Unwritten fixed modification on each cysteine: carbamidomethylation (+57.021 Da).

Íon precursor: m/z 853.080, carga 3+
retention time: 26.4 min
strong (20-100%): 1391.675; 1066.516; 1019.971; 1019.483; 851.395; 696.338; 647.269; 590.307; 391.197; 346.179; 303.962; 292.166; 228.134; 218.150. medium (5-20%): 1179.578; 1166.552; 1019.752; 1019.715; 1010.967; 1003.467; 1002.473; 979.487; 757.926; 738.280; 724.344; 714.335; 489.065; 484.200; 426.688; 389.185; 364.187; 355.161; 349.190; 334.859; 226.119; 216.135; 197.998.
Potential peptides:
- LNYKPQ(deam)EEYPDLSKHNNHMAK (tentative)
- LNYKPQEEYPDLSKHNNHMAK picked at isotope +1 (tentative)
Deamidation and a 13C precursor both add about 1 Da.
Source protein: Creatine kinase M-type (Ckm, P07310)
Location: 12-32
Peak identities (top candidate): y2 218.150; y3 349.190; y6 714.335; y7 851.395; y8 979.487; y9 1066.516; y10++ 590.307; y12 1391.675; y12++ 696.338; y17++ 1019.971; b2 228.134; b3 391.197; b8 1003.467; b9 1166.552; y17-H2O++ 1010.967; b6-H2O++ 364.187; int(SK) 216.135; int(YK) 292.166

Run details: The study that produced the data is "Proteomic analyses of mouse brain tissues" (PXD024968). The biological source of the sample is Mus musculus. Proteins were digested with trypsin. Mass spectrometer: Q Exactive HF. Fragmentation method: HCD.